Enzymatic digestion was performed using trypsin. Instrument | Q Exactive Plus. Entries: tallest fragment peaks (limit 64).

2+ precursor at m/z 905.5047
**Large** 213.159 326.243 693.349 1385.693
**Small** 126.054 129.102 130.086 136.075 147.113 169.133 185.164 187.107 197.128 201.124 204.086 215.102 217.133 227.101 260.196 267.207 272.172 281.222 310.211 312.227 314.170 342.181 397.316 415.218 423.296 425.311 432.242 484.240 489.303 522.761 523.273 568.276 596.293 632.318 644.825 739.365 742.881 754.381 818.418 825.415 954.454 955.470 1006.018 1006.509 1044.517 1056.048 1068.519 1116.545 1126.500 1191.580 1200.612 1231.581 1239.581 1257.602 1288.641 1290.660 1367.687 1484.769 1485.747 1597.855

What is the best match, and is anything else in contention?
IVIVPPFPESVAEGDLK
How sure: 99%
Alternative assignments: none

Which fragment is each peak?
129.102 (y_1-H2O); 130.086 (y_1-NH3); 147.113 (y_1); 169.133 (int(VP-CO)); 185.164 (a_2); 187.107 (int(SV)); 197.128 (int(VP)); 213.159 (b_2); 227.101 (int(PE)); 260.196 (y_2); 310.211 (int(IVP)); 312.227 (int(VIV)); 326.243 (b_3); 342.181 (int(PPF)); 397.316 (a_4); 415.218 (y_4-NH3); 425.311 (b_4); 432.242 (y_4); 484.240 (int(PESVA)); 522.761 (y_10^2+); 568.276 (int(PPFPE)); 596.293 (y_11^2+); 632.318 (y_6); 644.825 (y_12^2+); 693.349 (y_13^2+); 742.881 (y_14^2+); 818.418 (y_8); 1044.517 (y_10); 1191.580 (y_11); 1288.641 (y_12); 1367.687 (y_13-H2O); 1385.693 (y_13); 1484.769 (y_14); 1597.855 (y_15)

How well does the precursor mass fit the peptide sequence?
theoretical_mz=905.5035; error=+1.4 ppm.

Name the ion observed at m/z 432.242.
The m/z 432.242 peak is y_4, meaning the last 4 residues (GDLK), charge 1+.

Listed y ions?
y1, y2, y4, y6, y8, y10, y11, y12, y13, y14 and y15.